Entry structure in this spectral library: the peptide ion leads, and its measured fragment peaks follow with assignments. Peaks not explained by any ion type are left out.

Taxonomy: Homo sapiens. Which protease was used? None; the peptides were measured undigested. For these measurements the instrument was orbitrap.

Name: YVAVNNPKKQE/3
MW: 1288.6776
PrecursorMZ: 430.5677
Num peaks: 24
101.071 2 Imm-Q
102.056 2 Imm-E
130.050 4 y1-H2O
136.076 100 Imm-Y
143.118 28 int(VA-CO)
148.060 3 y1
171.113 15 int(VA)
201.100 1 int(NN-CO)
214.118 1 int(VN)
226.156 8 int(PK)
229.093 2 int(NN)
235.145 46 a2
258.109 3 y2-H2O
263.138 4 b2
270.180 2 int(VAV)
276.120 2 y2
285.158 2 int(AVN)
354.249 2 int(PKK)
404.214 6 y3
478.758 2 y8++
612.337 2 y5-NH3
629.361 18 y5
857.447 3 y7
1027.553 13 y9
Certainty: almost certain